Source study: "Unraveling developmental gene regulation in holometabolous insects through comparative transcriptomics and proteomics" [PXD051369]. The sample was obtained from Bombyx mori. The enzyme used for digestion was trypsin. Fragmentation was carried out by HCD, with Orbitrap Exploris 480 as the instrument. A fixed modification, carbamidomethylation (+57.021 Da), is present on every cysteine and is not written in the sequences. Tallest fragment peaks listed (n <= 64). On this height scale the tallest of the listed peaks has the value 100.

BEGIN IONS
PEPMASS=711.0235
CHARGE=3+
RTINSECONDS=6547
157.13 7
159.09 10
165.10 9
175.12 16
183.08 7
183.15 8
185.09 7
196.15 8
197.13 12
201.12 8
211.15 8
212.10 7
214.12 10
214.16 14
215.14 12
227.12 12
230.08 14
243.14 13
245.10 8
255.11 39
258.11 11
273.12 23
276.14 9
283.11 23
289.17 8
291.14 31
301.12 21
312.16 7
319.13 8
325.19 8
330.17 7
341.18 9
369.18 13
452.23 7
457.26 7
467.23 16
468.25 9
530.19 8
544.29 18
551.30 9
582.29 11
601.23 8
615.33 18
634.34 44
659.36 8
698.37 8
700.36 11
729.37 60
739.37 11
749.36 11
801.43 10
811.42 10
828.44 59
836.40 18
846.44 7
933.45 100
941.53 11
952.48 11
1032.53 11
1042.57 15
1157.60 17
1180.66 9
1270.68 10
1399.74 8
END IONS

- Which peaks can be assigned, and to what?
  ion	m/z
y1	175.12
b2-H2O	183.08
b3	258.11
int PDGV	369.18
y9++	467.23
b5	468.25
int PDGVVN	582.29
y6	634.34
b8	739.37
y7	749.36
y8	836.40
y9	933.45
b10	952.48
y10	1032.53

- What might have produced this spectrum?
  1. EAGLPDGVVNFVPSDGPTFGR (0.99)

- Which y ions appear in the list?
  y1, y6, y7, y8, y9 and y10.

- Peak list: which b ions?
  b3, b5, b8 and b10.

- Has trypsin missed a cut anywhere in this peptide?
  No, none.